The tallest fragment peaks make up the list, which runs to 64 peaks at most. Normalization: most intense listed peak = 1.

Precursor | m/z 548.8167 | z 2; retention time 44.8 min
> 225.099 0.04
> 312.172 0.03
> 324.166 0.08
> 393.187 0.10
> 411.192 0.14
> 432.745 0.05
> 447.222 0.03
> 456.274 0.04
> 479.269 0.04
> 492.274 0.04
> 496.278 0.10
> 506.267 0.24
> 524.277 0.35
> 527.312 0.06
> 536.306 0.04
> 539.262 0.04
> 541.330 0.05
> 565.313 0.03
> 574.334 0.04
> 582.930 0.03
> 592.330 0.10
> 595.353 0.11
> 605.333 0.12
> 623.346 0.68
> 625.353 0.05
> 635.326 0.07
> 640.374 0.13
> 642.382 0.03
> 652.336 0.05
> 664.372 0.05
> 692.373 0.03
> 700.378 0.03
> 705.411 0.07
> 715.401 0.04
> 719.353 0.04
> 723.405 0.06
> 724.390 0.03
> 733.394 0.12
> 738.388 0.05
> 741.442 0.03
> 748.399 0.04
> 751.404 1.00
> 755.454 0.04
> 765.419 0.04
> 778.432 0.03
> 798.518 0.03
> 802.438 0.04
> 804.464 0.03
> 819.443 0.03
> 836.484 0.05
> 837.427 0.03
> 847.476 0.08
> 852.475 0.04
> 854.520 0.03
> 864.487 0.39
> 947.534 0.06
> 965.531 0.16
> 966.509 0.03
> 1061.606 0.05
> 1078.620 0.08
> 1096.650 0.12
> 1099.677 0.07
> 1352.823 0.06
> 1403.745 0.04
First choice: SHVSLVQLTL, 99%
Modifications: none
Theoretical neutral mass: 1095.6288 Da
Matched intensity: 66%
Source protein: Proliferating cell nuclear antigen (PCNA, P12004)
Location: 43-52
Measured neutral mass: 1095.619 Da
Residues the ladder does not order: S1-H2
Peaks accounted for: 225.099 -> b(2), 312.172 -> b(6)^2, 324.166 -> b(3), 393.187 -> b(4)-18, 411.192 -> b(4), 432.745 -> b(8)^2, 456.274 -> y(4)-18, 496.278 -> a(5), 506.267 -> b(5)-18, 524.277 -> b(5), 595.353 -> a(6), 605.333 -> b(6)-18, 623.346 -> b(6), 723.405 -> a(7), 733.394 -> b(7)-18, 751.404 -> b(7), 755.454 -> y(7)-18, 836.484 -> a(8), 854.520 -> y(8)-18, 864.487 -> b(8), 947.534 -> b(9)-18, 965.531 -> b(9)

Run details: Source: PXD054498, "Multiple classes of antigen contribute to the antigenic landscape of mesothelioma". The sample analysed here came from Homo sapiens. Sample conditions: material: pleural effusion cells; clinical group: epithelioid malignant pleural mesothelioma; extract: HLA class I peptides (W6/32 immunoprecipitation). There was no protease digestion in this experiment. Spectra were acquired on Bruker Daltonics timsTOF series.